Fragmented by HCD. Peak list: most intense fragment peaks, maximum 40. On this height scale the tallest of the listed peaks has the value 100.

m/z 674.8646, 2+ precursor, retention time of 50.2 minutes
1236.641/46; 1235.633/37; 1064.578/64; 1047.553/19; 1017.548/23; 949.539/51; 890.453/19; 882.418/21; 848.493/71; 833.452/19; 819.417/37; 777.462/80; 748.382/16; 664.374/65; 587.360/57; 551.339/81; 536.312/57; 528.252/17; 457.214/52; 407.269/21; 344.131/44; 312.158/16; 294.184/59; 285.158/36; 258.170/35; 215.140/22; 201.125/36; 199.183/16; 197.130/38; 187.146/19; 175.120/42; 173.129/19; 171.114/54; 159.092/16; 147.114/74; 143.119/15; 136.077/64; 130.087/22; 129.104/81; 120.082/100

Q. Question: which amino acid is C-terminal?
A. K, lysine.

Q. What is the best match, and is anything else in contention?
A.
  IGNN(+0.98)TAIQELFK: probable, 95%

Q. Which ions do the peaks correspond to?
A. 120.082 imm(F) | 129.104 y1-H2O | 130.087 y1-NH3 | 143.119 a2 | 147.114 y1 | 171.114 b2 | 285.158 b3 | 294.184 y2 | 407.269 y3 | 536.312 y4 | 664.374 y5 | 777.462 y6 | 848.493 y7 | 949.539 y8 | 1047.553 y9-NH3 | 1064.578 y9 | 1235.633 y11 | 1236.641 y11 M+1

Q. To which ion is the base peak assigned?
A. The peak at m/z 120.082 belongs to imm(F), i.e. the immonium ion of phenylalanine.